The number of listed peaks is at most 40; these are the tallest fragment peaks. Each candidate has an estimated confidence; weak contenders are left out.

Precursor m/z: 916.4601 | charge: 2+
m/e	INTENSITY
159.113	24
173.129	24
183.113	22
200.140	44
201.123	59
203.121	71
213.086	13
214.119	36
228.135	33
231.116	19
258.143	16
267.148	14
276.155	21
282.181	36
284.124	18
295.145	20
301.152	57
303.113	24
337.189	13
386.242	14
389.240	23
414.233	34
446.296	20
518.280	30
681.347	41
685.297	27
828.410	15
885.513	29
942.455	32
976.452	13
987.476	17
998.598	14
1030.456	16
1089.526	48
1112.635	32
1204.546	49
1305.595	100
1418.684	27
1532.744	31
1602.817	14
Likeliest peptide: ISVNLTDFNFYEIEK, 0.99
Modified residues: none
Formula: C85H126N18O27
Bonds covered: 12 of 14
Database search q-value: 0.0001
Residues whose order the peaks leave open: I1-S2, E14-K15
What each peak is: 276.155: y(2) | 389.240: y(3) | 518.280: y(4) | 681.347: y(5) | 828.410: y(6) | 942.455: y(7) | 1089.526: y(8) | 1204.546: y(9) | 1305.595: y(10) | 1418.684: y(11) | 1532.744: y(12) | 201.123: b(2) | 414.233: b(4) | 258.143: y(2)-H2O | 183.113: b(2)-H2O | 282.181: b(3)-H2O | 987.476: b(9)-NH3 | 173.129: a(2) | 386.242: a(4) | 200.140: internal-NL-CO | 214.119: internal-VN | 228.135: internal-NL | 301.152: internal-SVN

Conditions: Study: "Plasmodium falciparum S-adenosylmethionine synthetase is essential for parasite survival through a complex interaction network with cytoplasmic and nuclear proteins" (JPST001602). Sample details: organism: Plasmodium falciparum; strain: NF54; extract: streptavidin pull-down of biotinylated proteins; method: nanoLC-MS/MS Orbitrap Exploris 480 DDA positive mode. Proteolytic enzyme: trypsin. Fragmentation was done with HCD.